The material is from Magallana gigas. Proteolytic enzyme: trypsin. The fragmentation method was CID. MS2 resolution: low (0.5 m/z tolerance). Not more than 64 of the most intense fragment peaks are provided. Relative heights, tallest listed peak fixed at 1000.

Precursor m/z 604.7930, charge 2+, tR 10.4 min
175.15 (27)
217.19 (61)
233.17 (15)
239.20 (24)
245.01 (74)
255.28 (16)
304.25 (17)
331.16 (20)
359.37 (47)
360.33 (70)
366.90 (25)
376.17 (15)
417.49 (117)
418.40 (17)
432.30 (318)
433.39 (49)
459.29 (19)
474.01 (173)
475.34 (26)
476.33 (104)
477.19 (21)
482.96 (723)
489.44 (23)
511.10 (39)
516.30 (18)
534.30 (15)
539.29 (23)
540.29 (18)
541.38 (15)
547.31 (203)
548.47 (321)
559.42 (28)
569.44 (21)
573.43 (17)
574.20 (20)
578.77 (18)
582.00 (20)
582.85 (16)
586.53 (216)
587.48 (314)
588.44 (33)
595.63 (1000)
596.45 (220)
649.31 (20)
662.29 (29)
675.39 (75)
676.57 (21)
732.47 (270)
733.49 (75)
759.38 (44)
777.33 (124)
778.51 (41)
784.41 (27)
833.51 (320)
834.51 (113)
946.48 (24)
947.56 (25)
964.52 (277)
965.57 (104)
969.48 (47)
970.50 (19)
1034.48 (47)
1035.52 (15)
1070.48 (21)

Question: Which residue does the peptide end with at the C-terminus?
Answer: It is arginine (R).

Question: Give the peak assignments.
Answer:
175.15  y1+
304.25  y2+
432.30  y4+
547.31  y5+
675.39  y6+
732.47  y7+
366.90  y7++
833.51  y8+
417.49  y8++
964.52  y9+
482.96  y9++
548.47  y10++
534.30  b5+
662.29  b6+
777.33  b7+
1034.48  b10+
946.48  y9-H2O+
947.56  y9-NH3+
474.01  y9-H2O++
459.29  b4-H2O+
516.30  b5-H2O+
759.38  b7-H2O+
217.19  a2+
595.63  prec-H2O++
433.39  y4+ iso1
676.57  y6+ iso1
733.49  y7+ iso1
778.51  b7+ iso1
965.57  y9+ iso1
1035.52  b10+ iso1

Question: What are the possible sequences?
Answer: LMMTGKDGAER
Confidence in the match: near certain

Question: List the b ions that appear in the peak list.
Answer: b5, b6, b7 and b10.

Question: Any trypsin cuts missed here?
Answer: The number of missed sites is 1: after K6.